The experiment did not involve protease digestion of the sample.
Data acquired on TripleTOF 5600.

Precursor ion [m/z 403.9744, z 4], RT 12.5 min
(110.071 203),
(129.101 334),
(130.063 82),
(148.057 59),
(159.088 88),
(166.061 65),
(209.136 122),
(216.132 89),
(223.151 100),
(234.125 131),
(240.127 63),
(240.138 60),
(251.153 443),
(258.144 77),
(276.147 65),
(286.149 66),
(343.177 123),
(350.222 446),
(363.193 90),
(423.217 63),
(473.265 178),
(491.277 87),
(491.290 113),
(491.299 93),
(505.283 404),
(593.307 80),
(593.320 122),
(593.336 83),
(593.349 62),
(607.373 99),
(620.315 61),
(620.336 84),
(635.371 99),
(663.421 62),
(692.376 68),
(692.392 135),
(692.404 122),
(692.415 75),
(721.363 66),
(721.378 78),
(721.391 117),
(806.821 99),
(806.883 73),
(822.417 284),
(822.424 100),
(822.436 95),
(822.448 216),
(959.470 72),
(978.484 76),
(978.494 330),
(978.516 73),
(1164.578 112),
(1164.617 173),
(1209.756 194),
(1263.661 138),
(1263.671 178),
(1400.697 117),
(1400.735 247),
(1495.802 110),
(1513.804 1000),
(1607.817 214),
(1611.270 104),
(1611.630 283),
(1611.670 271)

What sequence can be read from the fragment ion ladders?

Charge 4+ and m/z 403.9744 put the neutral mass of the precursor at 1611.868 Da.

y series, read from the C-terminus, starting from water plus a proton (19.018):
y1 148.057: +129.039 = E
y2 276.147: +128.090 = K
y3 363.193: +87.046 = S
y4 491.277: +128.084 = K
y5 620.315: +129.038 = E
y6 721.378: +101.063 = T
y7 822.417: +101.039 = T
y(n) 978.516: +156.099 = a gap, perhaps R, or G + V
y(n) 1164.578: +186.062 = W
y(n) 1263.661: +99.083 = V
y(n) 1400.735: +137.074 = H
y(n) 1513.804: +113.069 = L/I
The whole peptide (MH+) lies 99.07 above the last y ion, matching V

From a start of one proton (1.007), the b ions read from the N-terminal end:
b(n) 350.222: +349.215 = residues not identified by this step
b(n) 635.371: +285.149 = a gap, perhaps E + R, or V + W
b(n) 692.392: +57.021 = G

Across the two ladders, b 692.392 to the complement of y 822.417: 99.07 = V

The spectrum is assigned to VLHVWGVTTEKSKE, calculated mass 1611.862 Da. Telling L from I takes more than these masses.

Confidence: secure
Peaks accounted for: 110.071 H immonium | 130.063 y2-17^2 | 148.057 y1 | 216.132 internal-KS | 251.153 internal-LH | 258.144 y2-18 | 276.147 y2 | 343.177 internal-VWG | 350.222 b3 | 363.193 y3 | 423.217 internal-HVW | 473.265 y4-18 | 491.277 y4 | 505.283 y13^3 | 607.373 a5 | 620.315 y5 | 635.371 b5 | 692.376 y12-17^2 | 692.392 b6 | 721.378 y6 | 822.417 y7 | 978.516 y9 | 1164.578 y10 | 1263.661 y11 | 1400.735 y12 | 1495.802 y13-18 | 1513.804 y13